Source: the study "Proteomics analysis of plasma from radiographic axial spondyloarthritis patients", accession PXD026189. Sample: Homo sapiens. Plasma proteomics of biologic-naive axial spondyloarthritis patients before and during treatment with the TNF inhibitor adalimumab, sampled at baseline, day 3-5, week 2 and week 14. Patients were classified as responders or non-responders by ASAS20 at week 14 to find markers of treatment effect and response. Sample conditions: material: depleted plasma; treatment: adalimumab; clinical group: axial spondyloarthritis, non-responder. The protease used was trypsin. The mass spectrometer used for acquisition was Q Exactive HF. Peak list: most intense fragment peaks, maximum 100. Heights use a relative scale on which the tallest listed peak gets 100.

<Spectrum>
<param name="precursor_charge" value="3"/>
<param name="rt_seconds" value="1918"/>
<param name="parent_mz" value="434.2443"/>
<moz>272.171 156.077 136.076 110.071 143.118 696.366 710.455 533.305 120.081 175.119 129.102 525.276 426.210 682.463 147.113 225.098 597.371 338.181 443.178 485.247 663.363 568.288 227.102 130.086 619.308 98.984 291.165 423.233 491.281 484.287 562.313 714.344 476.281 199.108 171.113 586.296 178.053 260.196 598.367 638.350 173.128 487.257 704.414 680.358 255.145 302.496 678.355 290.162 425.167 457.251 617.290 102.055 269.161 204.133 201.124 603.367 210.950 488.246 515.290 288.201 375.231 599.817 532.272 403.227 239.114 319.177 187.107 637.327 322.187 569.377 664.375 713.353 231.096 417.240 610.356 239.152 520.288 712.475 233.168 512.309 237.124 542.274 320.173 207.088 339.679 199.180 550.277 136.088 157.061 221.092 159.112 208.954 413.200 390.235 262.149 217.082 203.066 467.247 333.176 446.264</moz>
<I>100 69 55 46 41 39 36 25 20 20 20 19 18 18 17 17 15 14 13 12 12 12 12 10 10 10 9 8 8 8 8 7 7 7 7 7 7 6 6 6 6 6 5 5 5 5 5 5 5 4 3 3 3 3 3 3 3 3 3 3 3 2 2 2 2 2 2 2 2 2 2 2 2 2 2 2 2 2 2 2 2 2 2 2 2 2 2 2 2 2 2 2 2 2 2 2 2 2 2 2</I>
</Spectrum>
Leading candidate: RGPDVLTATVSGK
Certainty: fairly high, 90%
Also possible: -
Modifications: none
Mass error: -2.8 ppm
Share of listed intensity explained: 14%
Cleavages seen: 9 of 12
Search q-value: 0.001
Species: Homo sapiens
Order taken from the database: R1-D4
Peak labels: 129.102 (y1-H2O), 525.276 (b5), 426.210 (b4), 147.113 (y1), 663.363 (y7), 130.086 (y1-NH3), 291.165 (y3), 491.281 (y5), 562.313 (y6), 487.257 (y10-NH3 2+), 204.133 (y2), 187.107 (y2-NH3), 390.235 (y4)